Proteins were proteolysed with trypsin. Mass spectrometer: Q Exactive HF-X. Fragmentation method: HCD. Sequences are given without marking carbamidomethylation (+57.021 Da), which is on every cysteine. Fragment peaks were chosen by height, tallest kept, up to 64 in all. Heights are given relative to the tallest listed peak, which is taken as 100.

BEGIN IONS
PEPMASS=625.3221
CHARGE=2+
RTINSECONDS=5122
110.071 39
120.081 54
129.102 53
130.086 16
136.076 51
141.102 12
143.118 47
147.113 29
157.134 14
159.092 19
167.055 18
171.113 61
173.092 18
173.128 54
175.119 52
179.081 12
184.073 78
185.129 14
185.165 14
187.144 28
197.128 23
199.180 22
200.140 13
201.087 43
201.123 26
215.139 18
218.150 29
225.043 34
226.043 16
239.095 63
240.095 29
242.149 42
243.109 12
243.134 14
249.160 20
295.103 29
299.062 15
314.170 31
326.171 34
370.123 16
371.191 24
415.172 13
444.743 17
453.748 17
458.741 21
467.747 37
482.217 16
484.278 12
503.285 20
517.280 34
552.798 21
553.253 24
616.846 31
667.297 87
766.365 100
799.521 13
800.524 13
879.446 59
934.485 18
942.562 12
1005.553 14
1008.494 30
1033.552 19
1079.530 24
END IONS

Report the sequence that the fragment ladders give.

Precursor (2+) at m/z 625.3221: neutral mass 1248.630 Da.

y ladder, read from the C-terminal end, beginning with water plus a proton (19.018):
y1 175.119: +156.101 = R
y3 482.217: +307.098 = a gap, perhaps C(+57.02) + F
y4 553.253: +71.036 = A
y5 667.297: +114.044 = N
y6 766.365: +99.068 = V
y7 879.446: +113.081 = L/I
y8 1008.494: +129.048 = E
y9 1079.530: +71.036 = A
MH+ - last y ion: 170.11 = a gap, perhaps A + V, or G + L/I

For the b series, read from the N-terminus and start from a proton (1.007):
b2 171.113: +170.106 = a gap, perhaps A + V, or G + L/I
b3 242.149: +71.036 = A
b4 371.191: +129.042 = E
b5 484.278: +113.087 = L/I

The steps fix <170.106>AELVNA<307.098>R, where a mass stands for residues that they leave open. Mass does not tell L from I, so L stands for either.

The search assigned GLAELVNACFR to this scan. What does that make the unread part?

- GL: calculated 170.106, observed 170.106
- C(cam)F: calculated 307.099, observed 307.098
Peptide mass: 1248.628 Da (calculated).

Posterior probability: 99%
Assigned peaks:
m/z 120.081: Imm-F
m/z 143.118: a2+
m/z 171.113: b2+
m/z 175.119: y1+
m/z 242.149: b3+
m/z 314.170: internal LAE
m/z 371.191: b4+
m/z 482.217: y3+
m/z 484.278: b5+
m/z 553.253: y4+
m/z 667.297: y5+
m/z 766.365: y6+
m/z 879.446: y7+
m/z 1008.494: y8+
m/z 1079.530: y9+